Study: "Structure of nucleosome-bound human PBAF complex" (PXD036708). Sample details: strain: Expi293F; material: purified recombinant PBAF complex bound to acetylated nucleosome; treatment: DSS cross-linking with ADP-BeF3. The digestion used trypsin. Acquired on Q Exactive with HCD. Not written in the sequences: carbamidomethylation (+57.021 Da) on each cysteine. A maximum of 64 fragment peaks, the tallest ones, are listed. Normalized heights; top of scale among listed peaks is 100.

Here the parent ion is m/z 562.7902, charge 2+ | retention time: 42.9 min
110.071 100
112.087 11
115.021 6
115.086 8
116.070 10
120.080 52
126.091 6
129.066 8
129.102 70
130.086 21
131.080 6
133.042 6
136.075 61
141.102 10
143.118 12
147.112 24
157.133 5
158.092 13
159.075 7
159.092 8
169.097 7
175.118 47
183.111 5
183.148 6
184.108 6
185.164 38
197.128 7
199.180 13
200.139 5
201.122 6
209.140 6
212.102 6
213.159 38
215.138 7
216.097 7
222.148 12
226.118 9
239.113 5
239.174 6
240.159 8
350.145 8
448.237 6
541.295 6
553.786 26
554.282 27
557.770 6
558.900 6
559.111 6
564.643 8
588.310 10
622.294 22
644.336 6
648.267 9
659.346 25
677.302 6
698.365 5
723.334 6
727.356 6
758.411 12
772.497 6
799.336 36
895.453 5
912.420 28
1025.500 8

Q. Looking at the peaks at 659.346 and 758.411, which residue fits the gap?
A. The separation is 99.065, consistent with valine (V) at residue mass 99.068.

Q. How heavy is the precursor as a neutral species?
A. M = (m/z − 1.00728) × 2 = 1123.566 Da.

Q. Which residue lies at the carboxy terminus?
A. Arginine, R.

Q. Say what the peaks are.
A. 175.118 (y1) | 588.310 (y6) | 659.346 (y7) | 758.411 (y8) | 448.237 (y9(2+)) | 158.092 (y1-NH3) | 212.102 (b2-H2O) | 350.145 (b3-NH3) | 553.786 (precursor-H2O(2+)) | 554.282 (precursor-NH3(2+)) | 110.071 (imm H) | 112.087 (imm R-NH3)

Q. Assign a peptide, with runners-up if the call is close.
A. QTHVASAPASR
Est. probability: 0.99
Alternatives: -

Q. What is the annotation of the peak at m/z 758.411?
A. The signal at m/z 758.411 is annotated y8: the last 8 residues (VASAPASR), charge 1+.

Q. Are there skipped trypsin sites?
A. There are none.

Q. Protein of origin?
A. AT-rich interactive domain-containing protein 2 (ARID2, Q68CP9), residues 492 to 502.